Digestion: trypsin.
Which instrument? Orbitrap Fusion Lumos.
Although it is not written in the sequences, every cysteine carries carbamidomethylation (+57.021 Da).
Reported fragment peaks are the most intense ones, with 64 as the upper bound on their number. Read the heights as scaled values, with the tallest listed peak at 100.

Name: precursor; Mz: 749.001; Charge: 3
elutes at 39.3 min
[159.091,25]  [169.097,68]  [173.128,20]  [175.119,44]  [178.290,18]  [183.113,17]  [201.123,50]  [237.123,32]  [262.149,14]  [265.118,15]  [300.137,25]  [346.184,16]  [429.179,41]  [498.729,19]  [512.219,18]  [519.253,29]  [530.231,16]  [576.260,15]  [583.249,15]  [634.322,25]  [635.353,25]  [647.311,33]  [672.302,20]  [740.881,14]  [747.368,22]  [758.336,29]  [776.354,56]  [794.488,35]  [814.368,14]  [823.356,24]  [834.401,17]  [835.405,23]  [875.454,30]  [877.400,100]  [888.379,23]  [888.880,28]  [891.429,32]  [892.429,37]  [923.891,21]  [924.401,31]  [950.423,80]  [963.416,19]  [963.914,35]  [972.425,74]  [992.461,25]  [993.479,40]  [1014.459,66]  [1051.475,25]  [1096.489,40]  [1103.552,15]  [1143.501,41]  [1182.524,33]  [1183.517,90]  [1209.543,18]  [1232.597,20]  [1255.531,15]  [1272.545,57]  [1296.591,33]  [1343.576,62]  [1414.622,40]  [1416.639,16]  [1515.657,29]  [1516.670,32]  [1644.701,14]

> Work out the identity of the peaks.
{"int PA": 169.097, "y1": 175.119, "int PAM": 300.137, "int PAME": 429.179, "y8-H2O^2+": 498.729, "y4": 519.253, "int PAMET": 530.231, "y5": 647.311, "y13^2+": 758.336, "y6": 776.354, "y7": 877.400, "y15^2+": 888.379, "y15^2+ M+1": 888.880, "y16^2+": 923.891, "y16^2+ M+1": 924.401, "y17-H2O^2+": 963.416, "y17-NH3^2+": 963.914, "y17^2+": 972.425, "y8": 1014.459, "y9": 1143.501, "y10": 1272.545, "y11": 1343.576, "y12": 1414.622, "y13": 1515.657, "y13 M+1": 1516.670, "y14": 1644.701}

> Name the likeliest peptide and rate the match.
(+42.01)-MKPAMETAAEEHTEQSQER, 95%

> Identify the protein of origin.
Neuronal membrane glycoprotein M6-b isoform X1 (GPM6B, A0A6J2E8V9), residues 1 to 19; it is shared, with other genes numbering 1.

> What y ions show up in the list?
y1, y4, y5, y6, y7, y8, y9, y10, y11, y12, y13, y14, y15, y16 and y17.

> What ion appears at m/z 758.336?
m/z 758.336 is y13^2+: the last 13 residues (TAAEEHTEQSQER), charge 2+.